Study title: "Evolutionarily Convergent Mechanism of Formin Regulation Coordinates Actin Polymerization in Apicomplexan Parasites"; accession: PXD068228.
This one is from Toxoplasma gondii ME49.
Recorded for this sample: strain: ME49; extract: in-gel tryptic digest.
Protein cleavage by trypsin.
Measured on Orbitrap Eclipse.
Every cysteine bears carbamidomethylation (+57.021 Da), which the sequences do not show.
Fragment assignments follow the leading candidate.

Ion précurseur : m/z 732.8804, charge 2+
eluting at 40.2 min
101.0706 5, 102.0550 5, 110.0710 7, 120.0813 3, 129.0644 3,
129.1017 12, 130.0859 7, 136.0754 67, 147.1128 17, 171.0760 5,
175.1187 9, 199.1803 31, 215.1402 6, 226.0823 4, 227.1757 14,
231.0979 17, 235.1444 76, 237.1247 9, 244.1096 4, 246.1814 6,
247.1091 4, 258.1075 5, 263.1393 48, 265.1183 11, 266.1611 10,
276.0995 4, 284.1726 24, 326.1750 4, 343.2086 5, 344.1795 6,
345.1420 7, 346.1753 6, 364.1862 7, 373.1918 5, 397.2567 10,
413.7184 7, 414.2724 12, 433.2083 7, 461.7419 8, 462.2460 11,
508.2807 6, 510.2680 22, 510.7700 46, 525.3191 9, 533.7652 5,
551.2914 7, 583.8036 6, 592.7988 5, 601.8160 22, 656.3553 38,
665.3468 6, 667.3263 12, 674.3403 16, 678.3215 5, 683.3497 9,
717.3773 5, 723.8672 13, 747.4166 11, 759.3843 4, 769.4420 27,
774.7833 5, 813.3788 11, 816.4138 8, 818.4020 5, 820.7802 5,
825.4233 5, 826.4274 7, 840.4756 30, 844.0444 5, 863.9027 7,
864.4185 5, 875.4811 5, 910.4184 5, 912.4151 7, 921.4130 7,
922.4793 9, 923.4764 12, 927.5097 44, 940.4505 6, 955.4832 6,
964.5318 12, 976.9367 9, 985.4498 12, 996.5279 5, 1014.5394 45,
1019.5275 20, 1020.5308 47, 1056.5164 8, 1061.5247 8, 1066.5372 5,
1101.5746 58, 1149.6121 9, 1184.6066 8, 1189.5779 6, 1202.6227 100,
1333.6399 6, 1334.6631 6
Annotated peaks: 147.1128 y1+ +K, 284.1726 y2+ +H, 397.2567 y3+ +I, 525.3191 y4+ +Q, 656.3553 y5+ +M, 769.4420 y6+ +I, 840.4756 y7+ +A, 927.5097 y8+ +S, 1014.5394 y9+ +S, 1101.5746 y10+ +S, 551.2914 y10++, 1202.6227 y11+ +T, 601.8160 y11++, 683.3497 y12++ +Y, 263.1393 b2+ +VY, 364.1862 b3+ +T, 940.4505 b9+, 129.1017 y1-H2O+, 130.0859 y1-NH3+, 266.1611 y2-H2O+, 996.5279 y9-H2O+, 1184.6066 y11-H2O+, 674.3403 y12-H2O++, 346.1753 b3-H2O+, 433.2083 b4-H2O+, 235.1444 a2+, 723.8672 parent-H2O++, 237.1247 YT-CO internal, 247.1091 YT-H2O internal, 265.1183 YT internal, 373.1918 IMQ internal, 101.0706 immonium Q, 110.0710 immonium H, 136.0754 immonium Y
What it could be:
1) VYTSSSAIMQIHK, confident
Monoisotopic mass: 1463.7442 Da
Explained intensity: 57%
Cleavages seen: 12 of 12
Protein match: Transmembrane protein (TGME49_308970, A0A125YT37)
Protein positions: 273-285
Precursor neutral mass: 1463.746 Da